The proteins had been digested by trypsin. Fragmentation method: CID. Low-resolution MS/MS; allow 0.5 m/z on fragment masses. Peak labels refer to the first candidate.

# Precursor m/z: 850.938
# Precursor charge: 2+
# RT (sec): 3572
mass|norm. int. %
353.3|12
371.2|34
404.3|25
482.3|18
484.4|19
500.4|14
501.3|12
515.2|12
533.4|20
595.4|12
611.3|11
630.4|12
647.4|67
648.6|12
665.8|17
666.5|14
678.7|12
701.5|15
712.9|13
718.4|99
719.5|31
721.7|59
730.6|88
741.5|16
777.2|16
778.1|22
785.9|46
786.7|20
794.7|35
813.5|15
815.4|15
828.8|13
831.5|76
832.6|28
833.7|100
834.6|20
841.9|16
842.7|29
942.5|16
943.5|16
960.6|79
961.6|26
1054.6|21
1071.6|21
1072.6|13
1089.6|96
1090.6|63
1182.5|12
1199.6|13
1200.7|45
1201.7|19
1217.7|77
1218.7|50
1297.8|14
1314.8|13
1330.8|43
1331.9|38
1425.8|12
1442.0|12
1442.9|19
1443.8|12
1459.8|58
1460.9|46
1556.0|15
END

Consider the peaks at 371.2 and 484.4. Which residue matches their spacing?
Delta = 113.2; match: leucine or isoleucine (L/I) (residue mass 113.1).

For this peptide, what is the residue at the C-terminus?
Lysine, i.e. K.

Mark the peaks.
404.3: y3 | 533.4: y4 | 647.4: y5 | 718.4: y6 | 831.5: y7 | 960.6: y8 | 1089.6: y9 | 1217.7: y10 | 1330.8: y11 | 665.8: y11++ | 1459.8: y12 | 730.6: y12++ | 794.7: y13++ | 371.2: b3 | 484.4: b4 | 741.5: b6 | 1054.6: b9 | 1297.8: b11 | 1425.8: b12 | 778.1: b13++ | 630.4: y5-NH3 | 701.5: y6-NH3 | 813.5: y7-H2O | 942.5: y8-H2O | 1199.6: y10-H2O | 1200.7: y10-NH3 | 353.3: b3-H2O | 595.4: b5-NH3 | 841.9: precursor-H2O++ | 719.5: y6 isotope | 832.6: y7 isotope | 961.6: y8 isotope | 1090.6: y9 isotope | 1201.7: y10-NH3 isotope | 1218.7: y10 isotope | 1331.9: y11 isotope | 1460.9: y12 isotope

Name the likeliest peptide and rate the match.
#1 LQELQEELANEKEK [very strong]